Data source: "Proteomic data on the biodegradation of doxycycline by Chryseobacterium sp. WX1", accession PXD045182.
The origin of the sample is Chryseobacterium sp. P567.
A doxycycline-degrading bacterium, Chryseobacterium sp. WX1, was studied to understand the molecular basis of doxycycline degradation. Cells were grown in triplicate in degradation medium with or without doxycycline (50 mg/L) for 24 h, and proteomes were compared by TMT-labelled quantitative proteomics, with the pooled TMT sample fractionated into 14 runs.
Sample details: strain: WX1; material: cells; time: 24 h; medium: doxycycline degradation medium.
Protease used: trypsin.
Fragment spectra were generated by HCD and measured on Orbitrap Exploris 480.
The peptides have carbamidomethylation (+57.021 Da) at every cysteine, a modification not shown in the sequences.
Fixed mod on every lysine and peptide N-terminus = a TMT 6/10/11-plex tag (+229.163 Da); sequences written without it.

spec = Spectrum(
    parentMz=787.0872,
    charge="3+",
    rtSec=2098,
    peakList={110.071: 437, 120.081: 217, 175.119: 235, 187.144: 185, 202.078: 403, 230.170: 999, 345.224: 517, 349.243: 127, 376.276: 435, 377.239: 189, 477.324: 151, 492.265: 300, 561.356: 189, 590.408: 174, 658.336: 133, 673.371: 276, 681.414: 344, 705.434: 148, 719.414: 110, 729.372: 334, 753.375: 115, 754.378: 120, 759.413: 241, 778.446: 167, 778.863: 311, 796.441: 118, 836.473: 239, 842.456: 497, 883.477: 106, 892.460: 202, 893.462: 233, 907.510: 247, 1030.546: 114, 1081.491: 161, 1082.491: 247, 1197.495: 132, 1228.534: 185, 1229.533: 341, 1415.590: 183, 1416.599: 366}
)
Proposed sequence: NGQEAIPAGFTHAMDLTK (confidence 99%)
Chemical formula: C98[13C]8H169N25[15N]2O31S | Error: -0.4 ppm | Intensity explained: 39% | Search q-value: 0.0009 | Cleavage: one end was not made by the enzyme | Order not shown by the fragments: N1-E4, P7-H12
Marked peaks: cleaved tag at 230.170, b(6) at 842.456, H immonium at 110.071, y(1) at 376.276, b(5) at 729.372, y(6) at 907.510, y(5) at 836.473, F immonium at 120.081, y(3) at 590.408, y(2) at 477.324, y(4) at 705.434, b(4) at 658.336